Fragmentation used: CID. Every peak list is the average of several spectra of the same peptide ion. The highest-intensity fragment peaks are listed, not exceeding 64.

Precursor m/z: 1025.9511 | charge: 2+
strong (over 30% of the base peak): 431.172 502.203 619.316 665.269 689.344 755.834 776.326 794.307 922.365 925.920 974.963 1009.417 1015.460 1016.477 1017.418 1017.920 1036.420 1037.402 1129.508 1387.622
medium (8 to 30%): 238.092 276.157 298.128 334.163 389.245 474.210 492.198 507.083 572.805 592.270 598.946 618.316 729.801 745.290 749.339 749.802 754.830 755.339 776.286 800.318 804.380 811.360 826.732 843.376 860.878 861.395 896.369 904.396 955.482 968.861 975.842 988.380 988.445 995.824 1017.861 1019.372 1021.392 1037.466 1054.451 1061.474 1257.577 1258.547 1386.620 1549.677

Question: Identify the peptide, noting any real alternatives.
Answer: N(deam)SEVAYEQNPNDADNLTR - 0.99

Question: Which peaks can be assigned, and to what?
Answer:
y9: 1015.460
b7: 794.307
b6: 665.269
p-NH3++ M+1: 1017.920
b4: 431.172
y10: 1129.508
p-NH3++: 1017.418
y9 M+1: 1016.477
y6: 689.344
b8: 922.365
b9: 1036.420
b5: 502.203
b7-H2O: 776.326
a5: 474.210
y11: 1257.577
y5: 618.316
y7: 804.380
b9-NH3: 1019.372
y12: 1386.620
y3: 389.245
y13: 1549.677
y2: 276.157
int(AYEQ): 492.198

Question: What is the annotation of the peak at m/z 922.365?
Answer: The peak at m/z 922.365 is assigned to b8, which represents the first 8 residues (NSEVAYEQ), charge 1+.

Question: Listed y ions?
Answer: y2, y3, y5, y6, y7, y9, y10, y11, y12 and y13.

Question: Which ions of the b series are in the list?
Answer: b4, b5, b6, b7, b8 and b9.